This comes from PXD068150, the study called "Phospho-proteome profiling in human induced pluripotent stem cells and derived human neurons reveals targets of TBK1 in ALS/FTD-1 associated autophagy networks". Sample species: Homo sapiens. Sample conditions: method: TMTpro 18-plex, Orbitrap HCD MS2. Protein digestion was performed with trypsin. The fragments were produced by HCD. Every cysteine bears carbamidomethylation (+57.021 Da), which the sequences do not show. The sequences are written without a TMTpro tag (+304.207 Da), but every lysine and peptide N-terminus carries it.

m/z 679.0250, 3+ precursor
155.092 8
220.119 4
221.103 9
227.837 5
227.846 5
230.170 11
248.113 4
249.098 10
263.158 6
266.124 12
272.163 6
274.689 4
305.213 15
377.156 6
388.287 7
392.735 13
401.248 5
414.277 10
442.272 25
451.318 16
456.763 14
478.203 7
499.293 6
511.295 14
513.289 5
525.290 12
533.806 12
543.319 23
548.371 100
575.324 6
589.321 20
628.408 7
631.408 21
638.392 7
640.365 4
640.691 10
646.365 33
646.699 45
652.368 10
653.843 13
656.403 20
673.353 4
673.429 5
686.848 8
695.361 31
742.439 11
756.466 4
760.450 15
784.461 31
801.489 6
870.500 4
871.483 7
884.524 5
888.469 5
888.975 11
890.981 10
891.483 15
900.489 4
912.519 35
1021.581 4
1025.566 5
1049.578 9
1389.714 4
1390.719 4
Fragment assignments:
451.318 y1
548.371 y2
274.689 y2++
442.272 b1
543.319 b2
272.163 b2++
656.403 b3
784.461 b4
392.735 b4++
912.519 b5
456.763 b5++
1049.578 b6
525.290 b6++
589.321 b7++
653.843 b8++
631.408 y3-H3PO4
760.450 y4-H3PO4
1025.566 y6-H3PO4
513.289 y6-H3PO4++
263.158 b2-H2O++
638.392 b3-H2O
1389.714 b9-H3PO4
695.361 b9-H3PO4++
414.277 a1
628.408 a3
756.466 a4
884.524 a5
1021.581 a6
646.365 precursor-H3PO4+++
673.353 precursor-NH3+++
266.124 int. QH
305.213 whole tag
646.699 precursor-H3PO4+++ isotope
1390.719 b9-H3PO4 isotope
What it could be:
#1 HTLQQHQET[Phospho]PK (99%)
Mods: phosphorylation on T9 | Calculated mass: 2034.0545 Da | Precursor error: -0.6 ppm | Intensity explained: 72% | Bonds covered: 10 of 10 | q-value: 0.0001 | Protein match: FMR1-interacting protein NUFIP2 (NUFIP2, Q7Z417) | Residues: 79-89 | Order taken from the database: none